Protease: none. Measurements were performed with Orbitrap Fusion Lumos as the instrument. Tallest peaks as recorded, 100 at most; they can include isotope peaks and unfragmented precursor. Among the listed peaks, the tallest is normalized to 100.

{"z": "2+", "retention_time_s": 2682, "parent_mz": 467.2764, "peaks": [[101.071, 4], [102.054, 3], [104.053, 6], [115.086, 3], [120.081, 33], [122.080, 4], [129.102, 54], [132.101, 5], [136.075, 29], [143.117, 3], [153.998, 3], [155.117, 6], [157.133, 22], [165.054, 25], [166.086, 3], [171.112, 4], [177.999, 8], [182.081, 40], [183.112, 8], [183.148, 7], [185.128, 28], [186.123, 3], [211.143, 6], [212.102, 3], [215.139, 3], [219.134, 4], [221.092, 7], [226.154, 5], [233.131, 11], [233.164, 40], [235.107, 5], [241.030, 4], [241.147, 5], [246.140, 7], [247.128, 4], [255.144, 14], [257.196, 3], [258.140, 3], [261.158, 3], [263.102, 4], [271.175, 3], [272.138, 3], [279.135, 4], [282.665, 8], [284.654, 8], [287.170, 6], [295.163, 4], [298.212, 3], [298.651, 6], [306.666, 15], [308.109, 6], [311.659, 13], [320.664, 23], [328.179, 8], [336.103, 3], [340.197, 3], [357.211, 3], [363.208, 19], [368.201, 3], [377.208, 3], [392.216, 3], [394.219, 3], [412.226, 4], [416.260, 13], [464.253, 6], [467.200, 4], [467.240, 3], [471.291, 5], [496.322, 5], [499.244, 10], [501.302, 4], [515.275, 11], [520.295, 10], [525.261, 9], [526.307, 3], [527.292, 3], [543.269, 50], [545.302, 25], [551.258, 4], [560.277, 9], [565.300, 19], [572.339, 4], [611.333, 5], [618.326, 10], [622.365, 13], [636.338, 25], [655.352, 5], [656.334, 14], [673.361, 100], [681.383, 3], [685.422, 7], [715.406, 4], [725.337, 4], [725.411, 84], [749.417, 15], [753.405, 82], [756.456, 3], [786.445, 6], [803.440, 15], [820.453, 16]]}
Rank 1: IAIATGKM[+15.9949]L
Confidence: 0.90
Error: +1.9 ppm
Explained intensity: 15%
Bonds covered: 7 of 8
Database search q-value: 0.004
Protein match: Pro-cathepsin H (CTSH, P09668)
Residues: 154-162
Residues whose order the peaks leave open: G6-K7
Fragment ions:
m/z 104.053: immonium M
m/z 132.101: y1
m/z 157.133: a2
m/z 185.128: b2
m/z 215.139: y2-64
m/z 279.135: y2
m/z 298.212: b3
m/z 464.253: y4
m/z 501.302: y5-64
m/z 565.300: y5
m/z 572.339: y6-64
m/z 618.326: y6-18
m/z 636.338: y6
m/z 685.422: y7-64
m/z 749.417: y7
m/z 756.456: y8-64
m/z 820.453: y8